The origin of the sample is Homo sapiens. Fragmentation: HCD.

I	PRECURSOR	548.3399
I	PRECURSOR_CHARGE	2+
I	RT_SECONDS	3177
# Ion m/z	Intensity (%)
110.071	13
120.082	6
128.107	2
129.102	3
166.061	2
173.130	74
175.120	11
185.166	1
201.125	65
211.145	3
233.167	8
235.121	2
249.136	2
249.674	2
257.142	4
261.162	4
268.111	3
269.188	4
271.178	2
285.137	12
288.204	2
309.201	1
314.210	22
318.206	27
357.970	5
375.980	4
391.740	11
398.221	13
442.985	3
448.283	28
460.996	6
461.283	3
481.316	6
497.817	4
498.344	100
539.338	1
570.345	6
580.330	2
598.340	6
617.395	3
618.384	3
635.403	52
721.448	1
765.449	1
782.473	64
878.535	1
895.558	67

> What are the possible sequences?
{"TVIFHPLLR": 0.99}

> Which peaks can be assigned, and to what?
498.344 y(4), 173.130 a(2), 895.558 y(7), 201.125 b(2), 782.473 y(6), 635.403 y(5), 448.283 y(7)++, 318.206 y(5)++, 314.210 b(3), 398.221 IFH internal, 110.071 imm H, 285.137 FH internal, 391.740 y(6)++, 175.120 y(1), 233.167 IF-CO internal, 481.316 y(4)-NH3, 570.345 a(5), 598.340 b(5), 120.082 imm F, 261.162 IF internal, 497.817 y(8)++, 257.142 FH-CO internal, 461.283 b(4), 211.145 PL internal, 288.204 y(2), 580.330 b(5)-H2O, 249.674 y(4)++, 271.178 y(2)-NH3, 235.121 HP internal, 539.338 p-H2O++, 765.449 y(6)-NH3, 878.535 y(7)-NH3

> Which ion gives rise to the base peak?
The peak at m/z 498.344 comes from y(4), that is, the last 4 residues (PLLR), charge 1+.